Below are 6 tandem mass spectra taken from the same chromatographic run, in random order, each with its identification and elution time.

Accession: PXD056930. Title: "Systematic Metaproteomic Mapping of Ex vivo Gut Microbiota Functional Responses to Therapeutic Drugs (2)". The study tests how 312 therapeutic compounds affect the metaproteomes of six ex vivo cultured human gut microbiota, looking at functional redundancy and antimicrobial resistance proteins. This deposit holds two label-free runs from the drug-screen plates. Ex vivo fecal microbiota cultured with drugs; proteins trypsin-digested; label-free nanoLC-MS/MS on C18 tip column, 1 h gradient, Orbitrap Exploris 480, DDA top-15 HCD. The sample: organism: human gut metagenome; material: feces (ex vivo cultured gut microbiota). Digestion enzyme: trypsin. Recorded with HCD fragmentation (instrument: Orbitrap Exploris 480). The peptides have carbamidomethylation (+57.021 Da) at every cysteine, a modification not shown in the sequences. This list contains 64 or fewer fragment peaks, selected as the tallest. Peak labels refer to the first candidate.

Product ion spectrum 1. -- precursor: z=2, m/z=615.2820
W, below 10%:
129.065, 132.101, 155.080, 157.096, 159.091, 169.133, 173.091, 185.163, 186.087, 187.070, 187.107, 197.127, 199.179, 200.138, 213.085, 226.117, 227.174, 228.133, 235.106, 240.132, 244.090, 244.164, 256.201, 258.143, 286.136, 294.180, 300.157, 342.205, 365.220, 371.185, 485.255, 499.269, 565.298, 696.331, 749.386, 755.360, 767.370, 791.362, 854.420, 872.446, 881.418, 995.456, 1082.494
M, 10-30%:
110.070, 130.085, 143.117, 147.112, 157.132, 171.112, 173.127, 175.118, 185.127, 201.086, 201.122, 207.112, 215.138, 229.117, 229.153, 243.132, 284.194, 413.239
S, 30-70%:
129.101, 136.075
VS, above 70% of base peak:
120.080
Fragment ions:
147.112 → y1
294.180 → y2
365.220 → y3
565.298 → y5
696.331 → y6
767.370 → y7
881.418 → y8
995.456 → y9
1082.494 → y10
235.106 → b2
129.101 → y1-H2O
130.085 → y1-NH3
207.112 → a2
120.080 → imm(F)
Peptide: FSNNAMAEAFK
Assignment confidence: confident
RT (min): 31.2

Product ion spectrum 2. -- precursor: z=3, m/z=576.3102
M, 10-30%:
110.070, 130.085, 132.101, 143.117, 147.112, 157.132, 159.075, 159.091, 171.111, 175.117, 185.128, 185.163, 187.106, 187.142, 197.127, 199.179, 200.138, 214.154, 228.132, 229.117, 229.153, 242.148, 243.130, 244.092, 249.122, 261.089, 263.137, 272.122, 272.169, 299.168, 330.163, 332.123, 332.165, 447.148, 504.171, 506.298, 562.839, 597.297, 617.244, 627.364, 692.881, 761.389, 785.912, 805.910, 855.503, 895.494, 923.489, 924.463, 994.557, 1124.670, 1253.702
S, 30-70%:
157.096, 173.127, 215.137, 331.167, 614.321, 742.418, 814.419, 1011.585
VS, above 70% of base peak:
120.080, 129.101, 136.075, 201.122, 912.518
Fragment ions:
614.321 → y5
742.418 → y6
855.503 → y7
912.518 → y8
1011.585 → y9
506.298 → y9++
1124.670 → y10
562.839 → y10++
1253.702 → y11
627.364 → y11++
692.881 → y12++
785.912 → y14++
814.419 → y15++
157.096 → b2
272.122 → b3
228.132 → y2-H2O
229.117 → y2-NH3
597.297 → y5-NH3
895.494 → y8-NH3
994.557 → y9-NH3
805.910 → y15-NH3++
129.101 → a2
244.092 → internal-GDA
332.123 → internal-AME
447.148 → internal-DAME
Peptide: VGDAMEIVGIKPDRLN
Assignment confidence: confident
RT (min): 36.8

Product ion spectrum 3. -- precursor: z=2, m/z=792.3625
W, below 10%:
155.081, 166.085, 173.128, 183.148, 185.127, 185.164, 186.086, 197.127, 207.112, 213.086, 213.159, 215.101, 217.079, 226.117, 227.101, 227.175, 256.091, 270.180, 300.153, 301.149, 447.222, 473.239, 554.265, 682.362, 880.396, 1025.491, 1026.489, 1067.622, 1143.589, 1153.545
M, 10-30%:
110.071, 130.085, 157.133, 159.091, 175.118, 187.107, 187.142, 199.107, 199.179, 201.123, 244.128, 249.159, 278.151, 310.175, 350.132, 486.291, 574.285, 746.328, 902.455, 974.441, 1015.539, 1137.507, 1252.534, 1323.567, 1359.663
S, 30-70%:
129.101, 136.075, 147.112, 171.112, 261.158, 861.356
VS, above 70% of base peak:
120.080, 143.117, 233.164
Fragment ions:
147.112 → y1
310.175 → y2
473.239 → y3
574.285 → y4
746.328 → y6
861.356 → y7
974.441 → y8
1137.507 → y9
1252.534 → y10
1323.567 → y11
261.158 → b2
447.222 → b4
129.101 → y1-H2O
130.085 → y1-NH3
233.164 → a2
157.133 → internal-LA-CO
185.127 → internal-LA
217.079 → internal-DT
300.153 → internal-LAD
350.132 → internal-ADY
120.080 → imm(F)
136.075 → imm(Y)
Peptide: FLADYIN[+0.9840]GDTYYK
Assignment confidence: confident
RT (min): 38.8

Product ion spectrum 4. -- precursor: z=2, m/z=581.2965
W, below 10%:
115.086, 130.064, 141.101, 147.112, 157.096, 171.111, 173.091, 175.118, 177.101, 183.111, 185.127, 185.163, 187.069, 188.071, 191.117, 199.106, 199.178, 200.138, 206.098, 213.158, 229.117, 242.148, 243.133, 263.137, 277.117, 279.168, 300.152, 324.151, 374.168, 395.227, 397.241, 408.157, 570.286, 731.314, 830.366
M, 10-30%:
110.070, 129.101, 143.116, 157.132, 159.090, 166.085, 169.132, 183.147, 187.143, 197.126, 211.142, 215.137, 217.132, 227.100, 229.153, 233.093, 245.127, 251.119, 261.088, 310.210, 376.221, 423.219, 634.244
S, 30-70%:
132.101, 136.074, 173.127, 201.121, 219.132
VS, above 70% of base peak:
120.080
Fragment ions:
132.101 → y1
219.132 → y2
261.088 → b2
408.157 → b3
634.244 → b5
830.366 → b7
201.121 → y2-H2O
233.093 → a2
310.210 → internal-PVI
324.151 → internal-PEP
374.168 → internal-EFP
397.241 → internal-PVIS
423.219 → internal-PEPV
120.080 → imm(F)
Peptide: MEFPEPVISI
Assignment confidence: fairly confident
Also possible: MEFPEPVISL (doubtful)
RT (min): 53.7

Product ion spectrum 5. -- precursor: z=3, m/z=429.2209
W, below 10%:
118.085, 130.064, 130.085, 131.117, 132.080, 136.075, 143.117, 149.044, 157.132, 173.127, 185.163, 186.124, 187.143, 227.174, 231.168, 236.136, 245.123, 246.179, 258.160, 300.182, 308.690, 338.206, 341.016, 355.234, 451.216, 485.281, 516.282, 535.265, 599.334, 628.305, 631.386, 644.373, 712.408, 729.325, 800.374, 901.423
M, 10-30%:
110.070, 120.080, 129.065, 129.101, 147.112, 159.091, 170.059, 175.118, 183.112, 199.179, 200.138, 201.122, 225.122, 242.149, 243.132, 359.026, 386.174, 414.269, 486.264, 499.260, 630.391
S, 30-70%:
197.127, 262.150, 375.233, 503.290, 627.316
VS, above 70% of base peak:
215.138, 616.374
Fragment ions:
175.118 → y1
262.150 → y2
375.233 → y3
535.265 → y4
800.374 → y7
901.423 → y8
451.216 → y8++
486.264 → b4
245.123 → y2-NH3
258.160 → a2
110.070 → imm(H)
159.091 → imm(W)
Peptide: WVVTAGHCISR
Assignment confidence: confident
RT (min): 24.1

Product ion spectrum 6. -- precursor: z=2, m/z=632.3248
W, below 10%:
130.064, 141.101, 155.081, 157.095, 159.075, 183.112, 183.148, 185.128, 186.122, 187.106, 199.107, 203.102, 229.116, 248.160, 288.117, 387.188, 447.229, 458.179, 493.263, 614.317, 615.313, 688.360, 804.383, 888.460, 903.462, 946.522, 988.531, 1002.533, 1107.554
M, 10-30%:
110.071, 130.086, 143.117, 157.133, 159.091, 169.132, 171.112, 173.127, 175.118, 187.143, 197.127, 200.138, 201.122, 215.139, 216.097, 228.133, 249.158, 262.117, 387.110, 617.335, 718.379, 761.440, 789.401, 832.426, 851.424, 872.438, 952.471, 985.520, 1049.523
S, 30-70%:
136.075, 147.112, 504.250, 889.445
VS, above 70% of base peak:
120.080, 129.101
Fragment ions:
175.118 → y1
447.229 → y5
504.250 → y6
617.335 → y7
718.379 → y8
832.426 → y9
889.445 → y10
1002.533 → y11
262.117 → b3
216.097 → internal-GGT
228.133 → internal-IGG
120.080 → imm(F)
Peptide: GGFLGNTIGGGTGR
Assignment confidence: confident
RT (min): 30.2